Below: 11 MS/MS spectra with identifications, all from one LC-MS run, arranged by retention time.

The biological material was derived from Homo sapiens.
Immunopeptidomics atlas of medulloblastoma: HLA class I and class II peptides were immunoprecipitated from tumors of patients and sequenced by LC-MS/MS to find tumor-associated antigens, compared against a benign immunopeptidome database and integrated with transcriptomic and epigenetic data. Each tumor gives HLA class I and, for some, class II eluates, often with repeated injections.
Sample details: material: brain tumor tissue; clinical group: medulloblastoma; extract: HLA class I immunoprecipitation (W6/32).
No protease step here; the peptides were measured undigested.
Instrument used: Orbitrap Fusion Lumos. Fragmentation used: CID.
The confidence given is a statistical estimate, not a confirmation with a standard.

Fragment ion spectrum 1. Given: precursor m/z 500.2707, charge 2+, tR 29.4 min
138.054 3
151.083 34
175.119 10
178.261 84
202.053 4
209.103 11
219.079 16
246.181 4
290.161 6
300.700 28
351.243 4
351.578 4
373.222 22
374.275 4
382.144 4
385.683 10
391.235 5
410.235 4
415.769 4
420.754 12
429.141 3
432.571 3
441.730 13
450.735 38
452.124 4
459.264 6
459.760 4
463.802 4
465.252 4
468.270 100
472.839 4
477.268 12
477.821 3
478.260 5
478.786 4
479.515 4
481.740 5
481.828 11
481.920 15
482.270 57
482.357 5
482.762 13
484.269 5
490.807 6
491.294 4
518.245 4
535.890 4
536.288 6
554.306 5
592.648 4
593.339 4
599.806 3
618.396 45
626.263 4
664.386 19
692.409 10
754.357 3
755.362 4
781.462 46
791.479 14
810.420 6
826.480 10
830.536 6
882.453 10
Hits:
#1 AM(ox)YPFKKV	99%
Assigned peaks: 246.181 (y2) | 374.275 (y3) | 618.396 (y5) | 781.462 (y6) | 391.235 (y6²⁺) | 219.079 (b2) | 382.144 (b3) | 626.263 (b5) | 754.357 (b6) | 882.453 (b7) | 441.730 (b7²⁺) | 468.270 (precursor-CH4SO²⁺)

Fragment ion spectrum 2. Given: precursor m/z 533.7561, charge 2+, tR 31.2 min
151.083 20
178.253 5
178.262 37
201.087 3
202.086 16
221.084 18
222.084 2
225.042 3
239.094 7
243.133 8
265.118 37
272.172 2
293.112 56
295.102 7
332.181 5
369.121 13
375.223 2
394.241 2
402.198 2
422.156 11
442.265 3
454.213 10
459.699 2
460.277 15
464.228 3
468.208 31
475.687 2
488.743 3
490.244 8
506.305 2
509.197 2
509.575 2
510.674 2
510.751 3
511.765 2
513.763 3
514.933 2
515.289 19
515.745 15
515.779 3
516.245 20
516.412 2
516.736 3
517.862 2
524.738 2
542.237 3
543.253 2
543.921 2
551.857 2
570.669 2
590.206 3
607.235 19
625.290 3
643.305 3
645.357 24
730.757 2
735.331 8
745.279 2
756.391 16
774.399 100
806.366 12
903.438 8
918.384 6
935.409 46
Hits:
#1 YEENAKAEL	99%
Assigned peaks: 332.181 (y3) | 460.277 (y4) | 645.357 (y6) | 774.399 (y7) | 903.438 (y8) | 293.112 (b2) | 422.156 (b3) | 607.235 (b5) | 735.331 (b6) | 806.366 (b7) | 935.409 (b8) | 468.208 (b8²⁺) | 243.133 (y2-H2O) | 442.265 (y4-H2O) | 756.391 (y7-H2O) | 590.206 (b5-NH3) | 918.384 (b8-NH3) | 459.699 (b8-NH3²⁺) | 265.118 (a2) | 201.087 (AE internal)

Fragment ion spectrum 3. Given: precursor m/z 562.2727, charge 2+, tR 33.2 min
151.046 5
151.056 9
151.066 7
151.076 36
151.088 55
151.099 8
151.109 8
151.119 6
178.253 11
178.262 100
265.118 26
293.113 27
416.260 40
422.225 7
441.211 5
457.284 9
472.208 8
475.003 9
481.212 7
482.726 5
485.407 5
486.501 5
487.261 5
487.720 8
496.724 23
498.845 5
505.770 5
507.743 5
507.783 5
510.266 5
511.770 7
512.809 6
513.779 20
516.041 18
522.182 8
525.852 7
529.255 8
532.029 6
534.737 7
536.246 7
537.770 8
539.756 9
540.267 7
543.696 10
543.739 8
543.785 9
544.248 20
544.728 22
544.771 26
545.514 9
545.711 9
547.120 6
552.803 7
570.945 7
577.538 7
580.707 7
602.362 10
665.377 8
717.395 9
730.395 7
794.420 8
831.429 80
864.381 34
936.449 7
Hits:
#1 YENDSVRQL	99%
Assigned peaks: 416.260 (y3) | 602.362 (y5) | 831.429 (y7) | 293.113 (b2) | 522.182 (b4) | 864.381 (b7) | 496.724 (b8²⁺) | 487.720 (b8-H2O²⁺) | 265.118 (a2)

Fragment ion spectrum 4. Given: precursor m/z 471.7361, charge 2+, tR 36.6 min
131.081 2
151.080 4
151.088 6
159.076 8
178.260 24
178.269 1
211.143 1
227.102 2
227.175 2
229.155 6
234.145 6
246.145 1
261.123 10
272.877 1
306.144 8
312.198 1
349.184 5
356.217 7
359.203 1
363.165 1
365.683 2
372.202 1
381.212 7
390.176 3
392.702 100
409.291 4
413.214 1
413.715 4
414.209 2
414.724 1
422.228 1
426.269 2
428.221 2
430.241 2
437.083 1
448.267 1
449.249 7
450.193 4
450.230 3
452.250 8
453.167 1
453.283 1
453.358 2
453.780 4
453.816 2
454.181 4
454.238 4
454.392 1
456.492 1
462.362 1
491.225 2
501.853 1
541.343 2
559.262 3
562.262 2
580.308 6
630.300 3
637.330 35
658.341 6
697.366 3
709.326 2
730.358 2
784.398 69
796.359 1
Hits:
#1 SAFGQAFSK	99%
Assigned peaks: 234.145 (y2) | 381.212 (y3) | 452.250 (y4) | 580.308 (y5) | 637.330 (y6) | 784.398 (y7) | 392.702 (y7²⁺) | 428.221 (y8²⁺) | 159.076 (b2) | 306.144 (b3) | 363.165 (b4) | 491.225 (b5) | 562.262 (b6) | 709.326 (b7) | 796.359 (b8) | 131.081 (a2)

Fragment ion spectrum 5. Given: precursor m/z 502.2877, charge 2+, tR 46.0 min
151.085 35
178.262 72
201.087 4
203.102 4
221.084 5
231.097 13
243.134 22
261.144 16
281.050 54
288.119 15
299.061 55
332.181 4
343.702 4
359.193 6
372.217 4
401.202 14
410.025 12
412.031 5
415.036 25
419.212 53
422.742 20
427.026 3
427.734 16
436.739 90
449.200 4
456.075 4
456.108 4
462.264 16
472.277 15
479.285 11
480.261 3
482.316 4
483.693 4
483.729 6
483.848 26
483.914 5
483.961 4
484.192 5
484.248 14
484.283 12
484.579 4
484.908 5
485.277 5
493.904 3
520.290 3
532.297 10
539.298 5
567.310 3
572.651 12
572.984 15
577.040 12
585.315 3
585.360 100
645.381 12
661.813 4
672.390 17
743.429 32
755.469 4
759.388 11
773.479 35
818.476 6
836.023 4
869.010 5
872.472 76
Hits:
#1 TEKIISAEL	99%
Assigned peaks: 261.144 (y2) | 332.181 (y3) | 419.212 (y4) | 532.297 (y5) | 645.381 (y6) | 773.479 (y7) | 231.097 (b2) | 359.193 (b3) | 472.277 (b4) | 585.360 (b5) | 672.390 (b6) | 743.429 (b7) | 372.217 (b7²⁺) | 872.472 (b8) | 436.739 (b8²⁺) | 243.134 (y2-H2O) | 401.202 (y4-H2O) | 755.469 (y7-H2O) | 427.734 (b8-H2O²⁺) | 203.102 (a2) | 201.087 (AE internal) | 288.119 (SAE internal)

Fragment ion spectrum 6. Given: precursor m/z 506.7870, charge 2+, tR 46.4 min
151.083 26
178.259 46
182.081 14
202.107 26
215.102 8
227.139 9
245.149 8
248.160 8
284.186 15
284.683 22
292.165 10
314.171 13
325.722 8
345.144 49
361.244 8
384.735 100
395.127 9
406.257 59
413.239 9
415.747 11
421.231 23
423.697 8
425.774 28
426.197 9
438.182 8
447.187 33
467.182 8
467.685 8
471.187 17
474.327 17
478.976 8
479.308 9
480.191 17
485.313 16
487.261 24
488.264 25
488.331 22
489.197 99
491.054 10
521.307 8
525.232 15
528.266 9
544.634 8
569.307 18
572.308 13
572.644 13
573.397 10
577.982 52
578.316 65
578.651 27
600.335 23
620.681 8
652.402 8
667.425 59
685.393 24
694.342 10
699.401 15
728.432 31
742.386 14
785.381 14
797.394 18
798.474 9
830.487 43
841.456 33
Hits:
#1 VDVVDPKQL	90%
Assigned peaks: 485.313 (y4) | 600.335 (y5) | 699.401 (y6) | 798.474 (y7) | 215.102 (b2) | 314.171 (b3) | 413.239 (b4) | 528.266 (b5)

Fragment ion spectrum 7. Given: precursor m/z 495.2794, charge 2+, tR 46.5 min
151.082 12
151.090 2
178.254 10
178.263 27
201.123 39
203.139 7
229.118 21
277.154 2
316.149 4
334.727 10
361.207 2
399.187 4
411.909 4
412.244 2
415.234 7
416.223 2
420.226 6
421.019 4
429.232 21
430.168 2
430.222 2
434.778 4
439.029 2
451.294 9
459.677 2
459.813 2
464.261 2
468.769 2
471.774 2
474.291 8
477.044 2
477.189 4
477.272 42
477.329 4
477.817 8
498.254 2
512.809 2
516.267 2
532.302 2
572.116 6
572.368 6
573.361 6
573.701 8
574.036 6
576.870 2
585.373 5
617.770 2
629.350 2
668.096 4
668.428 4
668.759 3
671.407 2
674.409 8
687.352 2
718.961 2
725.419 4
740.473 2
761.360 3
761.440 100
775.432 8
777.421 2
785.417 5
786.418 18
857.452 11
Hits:
#1 DISTVIVDK	99%
Assigned peaks: 361.207 (y3) | 474.291 (y4) | 573.361 (y5) | 674.409 (y6) | 761.440 (y7) | 229.118 (b2) | 316.149 (b3) | 516.267 (b5) | 629.350 (b6) | 399.187 (b4-H2O) | 498.254 (b5-H2O) | 201.123 (a2)

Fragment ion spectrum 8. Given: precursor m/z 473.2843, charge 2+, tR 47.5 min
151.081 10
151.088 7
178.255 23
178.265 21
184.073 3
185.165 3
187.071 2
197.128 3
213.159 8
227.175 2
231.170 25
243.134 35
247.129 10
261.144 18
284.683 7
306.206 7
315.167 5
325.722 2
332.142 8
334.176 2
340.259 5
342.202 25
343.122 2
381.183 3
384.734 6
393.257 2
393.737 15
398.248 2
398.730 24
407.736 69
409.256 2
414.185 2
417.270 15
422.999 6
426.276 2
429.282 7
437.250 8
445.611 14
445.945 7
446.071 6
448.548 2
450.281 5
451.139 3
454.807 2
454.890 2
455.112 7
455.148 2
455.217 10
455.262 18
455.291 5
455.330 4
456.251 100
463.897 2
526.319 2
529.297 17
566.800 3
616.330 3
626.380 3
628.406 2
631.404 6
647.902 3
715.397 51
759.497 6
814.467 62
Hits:
#1 GEKTISVVL	99%
Assigned peaks: 231.170 (y2) | 417.270 (y4) | 631.404 (y6) | 759.497 (y7) | 187.071 (b2) | 315.167 (b3) | 529.297 (b5) | 616.330 (b6) | 715.397 (b7) | 814.467 (b8) | 407.736 (b8²⁺) | 213.159 (y2-H2O) | 398.730 (b8-H2O²⁺)

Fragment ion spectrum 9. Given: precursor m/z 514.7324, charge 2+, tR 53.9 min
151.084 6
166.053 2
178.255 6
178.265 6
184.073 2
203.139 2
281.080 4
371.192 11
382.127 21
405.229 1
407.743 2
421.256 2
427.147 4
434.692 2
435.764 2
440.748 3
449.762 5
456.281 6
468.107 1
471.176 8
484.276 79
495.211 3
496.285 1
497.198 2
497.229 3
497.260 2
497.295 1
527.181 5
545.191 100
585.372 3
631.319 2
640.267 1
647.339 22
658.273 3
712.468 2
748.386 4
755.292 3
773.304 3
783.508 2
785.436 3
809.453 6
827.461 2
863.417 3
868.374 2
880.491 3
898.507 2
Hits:
#1 AAIDIYTDM(ox)	99%
Assigned peaks: 166.053 (y1) | 281.080 (y2) | 382.127 (y3) | 545.191 (y4) | 658.273 (y5) | 773.304 (y6) | 371.192 (b4) | 484.276 (b5) | 647.339 (b6) | 748.386 (b7) | 863.417 (b8) | 527.181 (y4-H2O) | 640.267 (y5-H2O) | 755.292 (y6-H2O) | 868.374 (y7-H2O) | 456.281 (a5)

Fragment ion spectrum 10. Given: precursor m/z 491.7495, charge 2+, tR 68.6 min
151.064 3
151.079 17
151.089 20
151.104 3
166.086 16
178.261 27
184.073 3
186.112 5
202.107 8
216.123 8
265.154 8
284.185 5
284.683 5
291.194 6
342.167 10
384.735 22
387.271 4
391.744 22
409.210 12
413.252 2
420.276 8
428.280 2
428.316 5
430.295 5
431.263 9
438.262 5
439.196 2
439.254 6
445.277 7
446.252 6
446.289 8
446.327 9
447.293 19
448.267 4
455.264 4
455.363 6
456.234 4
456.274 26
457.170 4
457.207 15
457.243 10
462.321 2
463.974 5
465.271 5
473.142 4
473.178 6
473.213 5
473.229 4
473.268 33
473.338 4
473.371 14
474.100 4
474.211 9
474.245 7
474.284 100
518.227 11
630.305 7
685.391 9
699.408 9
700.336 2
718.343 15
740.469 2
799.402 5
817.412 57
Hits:
#1 AAM(ox)LDTVVF	90%
Assigned peaks: 166.086 (y1) | 265.154 (y2) | 465.271 (y4) | 518.227 (b5) | 718.343 (b7) | 817.412 (b8) | 700.336 (b7-H2O) | 799.402 (b8-H2O)

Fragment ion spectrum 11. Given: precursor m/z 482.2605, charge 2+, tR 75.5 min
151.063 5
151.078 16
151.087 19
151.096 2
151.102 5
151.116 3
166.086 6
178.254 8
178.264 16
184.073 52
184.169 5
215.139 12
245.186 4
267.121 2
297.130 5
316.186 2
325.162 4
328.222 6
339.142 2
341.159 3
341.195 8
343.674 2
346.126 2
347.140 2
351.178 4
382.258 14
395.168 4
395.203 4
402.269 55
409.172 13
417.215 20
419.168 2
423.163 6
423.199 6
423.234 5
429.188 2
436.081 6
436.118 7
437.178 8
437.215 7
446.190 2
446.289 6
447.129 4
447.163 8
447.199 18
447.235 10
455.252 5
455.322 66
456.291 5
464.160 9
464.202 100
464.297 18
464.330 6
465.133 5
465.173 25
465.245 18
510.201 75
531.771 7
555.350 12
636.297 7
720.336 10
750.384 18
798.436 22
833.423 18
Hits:
#1 TILGGLNEF	90%
Assigned peaks: 166.086 (y1) | 409.172 (y3) | 636.297 (y6) | 215.139 (b2) | 328.222 (b3) | 555.350 (b6) | 798.436 (b8)